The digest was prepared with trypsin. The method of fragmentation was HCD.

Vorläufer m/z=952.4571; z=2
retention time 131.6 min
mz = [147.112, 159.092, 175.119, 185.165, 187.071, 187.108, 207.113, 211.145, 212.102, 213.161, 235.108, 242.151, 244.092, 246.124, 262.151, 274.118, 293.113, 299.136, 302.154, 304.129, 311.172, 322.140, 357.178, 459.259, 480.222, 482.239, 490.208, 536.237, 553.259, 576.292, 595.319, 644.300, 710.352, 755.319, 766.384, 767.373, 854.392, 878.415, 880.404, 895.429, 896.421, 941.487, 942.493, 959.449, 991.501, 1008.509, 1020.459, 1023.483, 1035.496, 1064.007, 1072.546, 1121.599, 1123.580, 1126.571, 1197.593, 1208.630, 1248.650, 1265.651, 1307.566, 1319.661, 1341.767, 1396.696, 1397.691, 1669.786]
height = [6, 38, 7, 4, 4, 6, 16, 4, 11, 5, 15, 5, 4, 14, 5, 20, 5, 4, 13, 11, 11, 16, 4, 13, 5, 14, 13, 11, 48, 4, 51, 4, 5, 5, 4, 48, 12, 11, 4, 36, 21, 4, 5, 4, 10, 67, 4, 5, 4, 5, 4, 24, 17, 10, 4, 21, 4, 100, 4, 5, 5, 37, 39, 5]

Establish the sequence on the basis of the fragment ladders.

The precursor at m/z 952.4571, charge 2+, has a neutral mass of 1902.900 Da.

In the y series, reading runs from the C-terminus and begins at water plus a proton (19.018):
y1 175.119: +156.101 = R
y2 262.151: +87.032 = S
y4 482.239: +220.088 = a mass that would fit G + Y
y5 595.319: +113.080 = L/I
y6 710.352: +115.033 = D
y7 767.373: +57.021 = G
y8 895.429: +128.056 = Q
y9 1008.509: +113.080 = L/I
y10 1121.599: +113.090 = L/I
y11 1208.630: +87.031 = S
y12 1265.651: +57.021 = G
y13 1396.696: +131.045 = M
From the end of the y ladder to the whole peptide (MH+): 507.21 = a gap, not read here

b ladder, starting at 1.007 for a proton, read from the N-terminus:
b2 235.108: +234.101 = a mass that would fit A + Y, or F + S, or H + P
b3 322.140: +87.032 = S

b 322.140 plus y 1396.696 differs from the neutral mass plus two protons by 186.08 = W

Putting the steps together: [gap 234.101]SWMGSLLQGDL[gap 220.088]SR. This is not a full sequence. L = Leu or Ile.

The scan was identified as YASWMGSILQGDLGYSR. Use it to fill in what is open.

234.101: YA, 234.100 by calculation
220.088: GY, 220.085 by calculation
The whole peptide comes to 1902.893 Da, against 1902.900 measured.

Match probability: 0.99
Fragment ions: y12 = 1265.651, y9 = 1008.509, y5 = 595.319, y7 = 767.373, y13 isotope = 1397.691, imm(W) = 159.092, y13 = 1396.696, y8 = 895.429, y10 = 1121.599, y11 = 1208.630, int SW = 274.118, b3 = 322.140, a2 = 207.113, b2 = 235.108, int SW-CO = 246.124, y4 = 482.239, b4-H2O = 490.208, b3-H2O = 304.129, y8-NH3 = 878.415, y9-NH3 = 991.501, y1 = 175.119, y2 = 262.151, y15 = 1669.786, y6 = 710.352, int LQ = 242.151